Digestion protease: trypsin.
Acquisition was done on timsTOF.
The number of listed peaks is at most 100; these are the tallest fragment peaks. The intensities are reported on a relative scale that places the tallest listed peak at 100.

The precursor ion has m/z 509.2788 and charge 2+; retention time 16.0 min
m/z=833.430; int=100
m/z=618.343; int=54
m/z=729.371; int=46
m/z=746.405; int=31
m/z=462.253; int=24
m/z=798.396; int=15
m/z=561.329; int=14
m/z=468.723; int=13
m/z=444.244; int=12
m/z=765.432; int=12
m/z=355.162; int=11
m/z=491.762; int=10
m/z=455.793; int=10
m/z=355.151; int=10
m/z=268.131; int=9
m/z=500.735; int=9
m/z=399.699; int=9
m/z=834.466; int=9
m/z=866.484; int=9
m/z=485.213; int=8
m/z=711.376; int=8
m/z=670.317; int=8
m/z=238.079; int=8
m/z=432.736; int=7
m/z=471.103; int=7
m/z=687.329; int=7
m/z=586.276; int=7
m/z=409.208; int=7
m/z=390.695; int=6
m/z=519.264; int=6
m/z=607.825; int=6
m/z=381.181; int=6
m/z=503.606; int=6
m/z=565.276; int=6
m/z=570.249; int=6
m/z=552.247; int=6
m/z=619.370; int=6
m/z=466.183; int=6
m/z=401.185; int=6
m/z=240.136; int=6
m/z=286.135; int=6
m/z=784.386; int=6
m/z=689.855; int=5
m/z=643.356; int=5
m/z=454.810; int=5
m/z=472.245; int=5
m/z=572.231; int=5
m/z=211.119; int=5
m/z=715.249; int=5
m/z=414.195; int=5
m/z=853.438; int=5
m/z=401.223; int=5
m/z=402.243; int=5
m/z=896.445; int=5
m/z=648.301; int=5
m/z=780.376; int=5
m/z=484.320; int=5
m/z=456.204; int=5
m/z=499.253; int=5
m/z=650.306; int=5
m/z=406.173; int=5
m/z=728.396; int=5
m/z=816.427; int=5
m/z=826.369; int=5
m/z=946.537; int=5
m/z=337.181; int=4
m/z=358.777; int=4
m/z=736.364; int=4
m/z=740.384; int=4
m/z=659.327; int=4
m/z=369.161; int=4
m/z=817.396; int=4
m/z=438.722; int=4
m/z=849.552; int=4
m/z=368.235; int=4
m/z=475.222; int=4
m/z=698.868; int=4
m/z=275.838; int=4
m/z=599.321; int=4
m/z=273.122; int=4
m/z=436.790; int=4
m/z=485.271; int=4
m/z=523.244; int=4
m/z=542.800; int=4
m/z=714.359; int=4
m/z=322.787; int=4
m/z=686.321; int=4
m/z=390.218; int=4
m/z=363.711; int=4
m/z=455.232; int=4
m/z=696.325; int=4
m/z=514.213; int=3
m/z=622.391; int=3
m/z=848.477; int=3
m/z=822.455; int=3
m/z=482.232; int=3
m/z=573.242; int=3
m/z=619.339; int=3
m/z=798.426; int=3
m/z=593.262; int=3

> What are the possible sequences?
ALSQGVESVK (confidence 99%)

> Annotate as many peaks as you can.
y4 at 462.25; y5 at 561.33; y6 at 618.34; y7 at 746.41; y8 at 833.43; y9 at 946.54; y4-H2O at 444.24; y7-H2O at 728.40; y7-NH3 at 729.37; b9-H2O at 853.44; internal-QGVE at 414.20

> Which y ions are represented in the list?
y4, y5, y6, y7, y8 and y9.

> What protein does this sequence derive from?
Mitochondrial import inner membrane translocase subunit TIM44 (TIMM44, E1B844), residues 180 to 189; the same sequence is also encoded elsewhere (other genes: 1).

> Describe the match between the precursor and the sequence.
A theoretical m/z of 509.2824 puts the error at -7.0 ppm.